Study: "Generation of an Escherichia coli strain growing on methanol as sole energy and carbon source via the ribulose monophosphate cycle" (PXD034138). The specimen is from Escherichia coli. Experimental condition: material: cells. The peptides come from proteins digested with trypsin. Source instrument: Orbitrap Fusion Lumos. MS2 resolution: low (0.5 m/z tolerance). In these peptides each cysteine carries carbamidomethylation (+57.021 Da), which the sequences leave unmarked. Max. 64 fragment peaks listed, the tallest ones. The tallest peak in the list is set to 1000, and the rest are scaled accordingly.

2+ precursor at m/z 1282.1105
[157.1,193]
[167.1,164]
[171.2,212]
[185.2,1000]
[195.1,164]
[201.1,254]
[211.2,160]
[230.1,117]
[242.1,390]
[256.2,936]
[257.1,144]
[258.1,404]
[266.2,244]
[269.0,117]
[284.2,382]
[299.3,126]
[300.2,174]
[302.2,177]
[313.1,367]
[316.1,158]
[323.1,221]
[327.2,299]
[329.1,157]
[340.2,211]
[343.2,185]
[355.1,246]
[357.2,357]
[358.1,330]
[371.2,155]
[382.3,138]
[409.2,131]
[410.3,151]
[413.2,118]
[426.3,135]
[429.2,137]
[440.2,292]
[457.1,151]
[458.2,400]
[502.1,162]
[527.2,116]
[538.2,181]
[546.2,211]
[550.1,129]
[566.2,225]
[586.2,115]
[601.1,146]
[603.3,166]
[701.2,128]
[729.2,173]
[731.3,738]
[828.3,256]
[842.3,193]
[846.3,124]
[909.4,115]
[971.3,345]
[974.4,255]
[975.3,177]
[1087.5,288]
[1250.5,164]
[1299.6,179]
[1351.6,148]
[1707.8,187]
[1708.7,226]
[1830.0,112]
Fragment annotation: 409.2 y3 | 546.2 y4 | 603.3 y5 | 731.3 y7 | 846.3 y8 | 974.4 y10 | 1087.5 y11 | 1250.5 y12 | 1351.6 y13 | 1707.8 y16 | 185.2 b2 | 256.2 b3 | 355.1 b4 | 426.3 b5 | 586.2 y5-NH3 | 167.1 b2-H2O | 157.1 a2 | 327.2 a4 | 527.2 a6 | 828.3 y8-H2O or a9 | 975.3 y10 iso1 | 1708.7 y16 iso1
Peptide call: IAAVAEDGEPCVTYIGADGAGHYVK
Posterior probability: 99%
Modifications: only the fixed ones
Elemental formula: C112H171N29O38S
Calculated mass: 2562.2061 Da
Cleavages seen: 14 of 24
Protein match: 6-phosphogluconate dehydrogenase, decarboxylating (gnd, P00350)
Protein positions: 159-183
Organism: Escherichia coli
Observed mass: 2562.206 Da
Residues whose order the peaks leave open: I1-A2, E6-E9, P10-V12, G16-A17, G19-A20, Y23-K25